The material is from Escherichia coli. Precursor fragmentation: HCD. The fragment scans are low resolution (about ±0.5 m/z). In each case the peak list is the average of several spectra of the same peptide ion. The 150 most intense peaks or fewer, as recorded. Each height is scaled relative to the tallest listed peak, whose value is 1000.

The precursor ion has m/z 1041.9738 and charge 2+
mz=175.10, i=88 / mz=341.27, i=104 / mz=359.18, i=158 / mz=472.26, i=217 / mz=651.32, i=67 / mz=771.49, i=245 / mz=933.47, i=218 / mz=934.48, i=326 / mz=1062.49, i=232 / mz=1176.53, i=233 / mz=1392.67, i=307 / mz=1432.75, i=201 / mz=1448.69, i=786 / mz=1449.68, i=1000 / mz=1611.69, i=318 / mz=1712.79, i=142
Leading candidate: AADITYGTNNEYGFDYLR [fairly confident]
Modifications: none
Chemical formula: C93H131N23O32
Share of listed intensity explained: 48%
Bond coverage: 7 of 17
Species: Escherichia coli
Annotated peaks: 175.10 (y1) | 933.47 (y7) | 1062.49 (y8) | 1176.53 (y9) | 1448.69 (y12) | 1611.69 (y13) | 1712.79 (y14) | 472.26 (b5)